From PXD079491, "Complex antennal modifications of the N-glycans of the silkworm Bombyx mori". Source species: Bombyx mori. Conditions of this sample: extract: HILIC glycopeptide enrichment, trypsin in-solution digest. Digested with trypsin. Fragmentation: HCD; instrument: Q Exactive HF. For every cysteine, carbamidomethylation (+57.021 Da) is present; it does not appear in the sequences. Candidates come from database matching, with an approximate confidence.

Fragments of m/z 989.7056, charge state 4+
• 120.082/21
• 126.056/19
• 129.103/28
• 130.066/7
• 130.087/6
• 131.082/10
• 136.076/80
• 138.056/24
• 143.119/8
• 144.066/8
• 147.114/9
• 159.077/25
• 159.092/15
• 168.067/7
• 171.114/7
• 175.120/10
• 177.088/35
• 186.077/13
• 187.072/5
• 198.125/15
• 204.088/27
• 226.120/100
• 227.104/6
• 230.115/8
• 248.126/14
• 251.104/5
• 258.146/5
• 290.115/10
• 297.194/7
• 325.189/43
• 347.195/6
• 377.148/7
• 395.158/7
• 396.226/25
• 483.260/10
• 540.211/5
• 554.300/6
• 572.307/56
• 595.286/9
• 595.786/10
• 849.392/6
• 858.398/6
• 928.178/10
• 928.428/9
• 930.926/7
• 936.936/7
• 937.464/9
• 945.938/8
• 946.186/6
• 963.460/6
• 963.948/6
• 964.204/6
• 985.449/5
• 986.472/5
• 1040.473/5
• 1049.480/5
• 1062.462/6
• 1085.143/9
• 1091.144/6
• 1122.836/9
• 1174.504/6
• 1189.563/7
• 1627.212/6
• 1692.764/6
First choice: GSYSYTNTDGKPETITYFADETGYHAQGESIPQVASA
Estimated confidence: 60%
Measured neutral mass: 3954.793 Da
Ions assigned: 120.082 = imm. F; 136.076 = imm. Y; 159.077 = y2-H2O; 177.088 = y2; 230.115 = y3-H2O; 248.126 = y3; 258.146 = int. VAS; 290.115 = b3-H2O; 325.189 = int. PQV; 347.195 = y4; 377.148 = b4-H2O; 395.158 = b4; 396.226 = int. PQVA; 483.260 = int. PQVAS; 540.211 = b5-H2O; 554.300 = y6-H2O; 572.307 = y6; 849.392 = b16-H2O²⁺; 858.398 = b16²⁺; 930.926 = b17-H2O²⁺; 985.449 = parent-NH3⁴⁺; 1040.473 = b19-NH3²⁺; 1091.144 = b30³⁺; 1174.504 = b11; 1627.212 = b30-H2O²⁺; 1692.764 = b31²⁺